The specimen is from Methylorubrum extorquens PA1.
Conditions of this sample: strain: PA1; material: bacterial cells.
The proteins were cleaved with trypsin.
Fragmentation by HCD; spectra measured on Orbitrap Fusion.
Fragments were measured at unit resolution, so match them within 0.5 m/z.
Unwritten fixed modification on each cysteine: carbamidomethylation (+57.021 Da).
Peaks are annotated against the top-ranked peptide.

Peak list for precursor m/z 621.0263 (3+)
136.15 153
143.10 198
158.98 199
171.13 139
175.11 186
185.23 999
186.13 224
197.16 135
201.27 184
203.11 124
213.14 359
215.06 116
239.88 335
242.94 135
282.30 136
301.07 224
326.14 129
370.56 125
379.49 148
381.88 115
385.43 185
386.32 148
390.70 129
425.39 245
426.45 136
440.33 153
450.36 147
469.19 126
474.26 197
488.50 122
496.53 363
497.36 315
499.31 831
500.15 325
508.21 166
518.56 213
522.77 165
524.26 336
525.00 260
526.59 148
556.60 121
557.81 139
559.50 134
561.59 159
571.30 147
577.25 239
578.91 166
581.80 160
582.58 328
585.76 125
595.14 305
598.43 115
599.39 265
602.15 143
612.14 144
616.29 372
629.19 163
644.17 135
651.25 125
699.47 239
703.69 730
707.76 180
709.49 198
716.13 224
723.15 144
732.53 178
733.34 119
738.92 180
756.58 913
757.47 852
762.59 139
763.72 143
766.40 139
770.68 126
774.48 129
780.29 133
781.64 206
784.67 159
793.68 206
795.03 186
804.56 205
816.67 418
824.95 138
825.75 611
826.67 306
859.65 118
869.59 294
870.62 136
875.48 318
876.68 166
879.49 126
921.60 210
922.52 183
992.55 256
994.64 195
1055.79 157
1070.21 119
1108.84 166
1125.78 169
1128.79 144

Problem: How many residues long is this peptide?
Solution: Its length is 18 residues.

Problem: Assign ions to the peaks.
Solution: 175.11 is y1 | 499.31 is y4 | 598.43 is y5 | 699.47 is y6 | 756.58 is y7 | 869.59 is y8 | 781.64 is y15++ | 824.95 is y16++ | 213.14 is b2 | 921.60 is b9 | 992.55 is b10 | 581.80 is b12++ | 738.92 is b15++ | 185.23 is a2 | 500.15 is y4 M+1 | 870.62 is y8 M+1

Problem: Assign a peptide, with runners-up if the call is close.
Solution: IVSVTHVANALGTVNPIR, probability 0.99

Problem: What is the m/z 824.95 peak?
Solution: What appears at m/z 824.95 is y16++, namely the last 16 residues (SVTHVANALGTVNPIR), charge 2+.

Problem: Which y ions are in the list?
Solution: y1, y4, y5, y6, y7, y8, y15 and y16.